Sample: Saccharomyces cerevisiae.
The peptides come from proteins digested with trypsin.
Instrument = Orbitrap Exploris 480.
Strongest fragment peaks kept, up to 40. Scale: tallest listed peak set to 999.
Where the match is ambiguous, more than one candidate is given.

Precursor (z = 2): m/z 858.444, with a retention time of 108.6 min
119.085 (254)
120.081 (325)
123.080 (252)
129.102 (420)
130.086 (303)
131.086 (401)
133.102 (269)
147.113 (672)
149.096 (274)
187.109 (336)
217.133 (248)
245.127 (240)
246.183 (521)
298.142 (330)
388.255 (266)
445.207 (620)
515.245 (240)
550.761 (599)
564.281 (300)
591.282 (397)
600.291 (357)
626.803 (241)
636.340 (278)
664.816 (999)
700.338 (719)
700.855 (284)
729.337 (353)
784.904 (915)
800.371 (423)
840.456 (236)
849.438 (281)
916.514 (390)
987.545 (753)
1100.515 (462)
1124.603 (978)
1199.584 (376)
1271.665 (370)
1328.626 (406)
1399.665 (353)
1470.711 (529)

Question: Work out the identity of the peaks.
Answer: y1 (147.11), y2 (246.18), y4 (388.26), y9 (916.51), y10 (987.55), y11 (1124.60), y12 (1271.67), y12++ (636.34), y13++ (700.86), y15++ (784.90), b2 (245.13), b4 (445.21), b6 (729.34), b7 (800.37), b9++ (515.25), b10 (1100.52), b10++ (550.76), b11 (1199.58), b11++ (600.29), b12 (1328.63), b12++ (664.82), b13 (1399.67), b13++ (700.34), b14 (1470.71), y1-H2O (129.10), y1-NH3 (130.09), a2 (217.13), precursor-H2O++ (849.44), imm(F) (120.08)

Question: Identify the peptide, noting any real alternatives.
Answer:
1) FPAEFHAQTAVEAAVK [0.99]

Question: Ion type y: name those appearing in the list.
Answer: y1, y2, y4, y9, y10, y11, y12, y13 and y15.

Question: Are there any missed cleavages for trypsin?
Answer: None were missed.

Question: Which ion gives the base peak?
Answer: Peak at m/z 664.816, assigned b12++: the first 12 residues (FPAEFHAQTAVE), charge 2+.

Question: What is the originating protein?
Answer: Probable 2-methylcitrate dehydratase (PDH1, Q12428), residues 318 to 333.